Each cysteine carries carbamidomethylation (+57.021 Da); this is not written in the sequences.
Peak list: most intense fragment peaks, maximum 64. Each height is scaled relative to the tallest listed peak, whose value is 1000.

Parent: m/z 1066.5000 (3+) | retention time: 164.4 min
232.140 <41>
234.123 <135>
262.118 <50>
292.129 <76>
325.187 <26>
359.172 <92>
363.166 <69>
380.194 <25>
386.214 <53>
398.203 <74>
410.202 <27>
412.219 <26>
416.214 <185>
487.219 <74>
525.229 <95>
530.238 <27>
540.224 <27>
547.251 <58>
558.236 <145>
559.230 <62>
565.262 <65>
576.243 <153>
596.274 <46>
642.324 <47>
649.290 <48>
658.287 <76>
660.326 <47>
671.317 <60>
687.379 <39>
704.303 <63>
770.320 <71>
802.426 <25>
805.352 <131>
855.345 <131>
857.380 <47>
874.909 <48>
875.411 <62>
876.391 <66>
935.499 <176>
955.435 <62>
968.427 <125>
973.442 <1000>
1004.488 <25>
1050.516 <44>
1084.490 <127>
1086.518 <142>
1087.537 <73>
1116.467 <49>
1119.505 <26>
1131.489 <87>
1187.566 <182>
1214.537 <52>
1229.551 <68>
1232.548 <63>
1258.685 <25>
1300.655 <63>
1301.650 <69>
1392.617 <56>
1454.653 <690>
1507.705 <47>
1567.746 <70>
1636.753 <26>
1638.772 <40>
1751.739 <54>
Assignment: NFPPSQDASGDLYTTSSQLTLPATQCPDGK via the M+1 peak - 0.90
PTMs: only the fixed ones; Formula: C136H210N36O51S; Theoretical neutral mass: 3195.4666 Da; Neutral mass: 3196.478 Da (M+1 peak); Order not fixed by the main ion series: N1-F2, P4-Q6, D7-A8, S9-D11, T14-Q18, P27-K30
Assignments: a2 (234.123), b2 (262.118), b3 (359.172), y4-H2O (398.203), internal PPSQ (410.202), y4 (416.214), y9 2+ (487.219), internal PPSQD (525.229), y5-H2O (558.236), y5 (576.243), y12-NH3 2+ (642.324), b6 (671.317), y6 (704.303), y7 (805.352), b8 (857.380), y8 (876.391), y9-H2O (955.435), y9 (973.442), y10 (1086.518), b11 (1116.467), y11 (1187.566), b12 (1229.551), y12 (1300.655), y12 isotope (1301.650), b13 (1392.617), b17-NH3 (1751.739)

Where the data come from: The sample was obtained from Homo sapiens. Experimental condition: material: colon mucosa biopsy (sigmoid); clinical group: ulcerative colitis (non-inflamed tissue); method: nanoLC C18, Q Exactive Plus, positive DDA, label-free. Proteolysis: trypsin. The fragments were produced by HCD.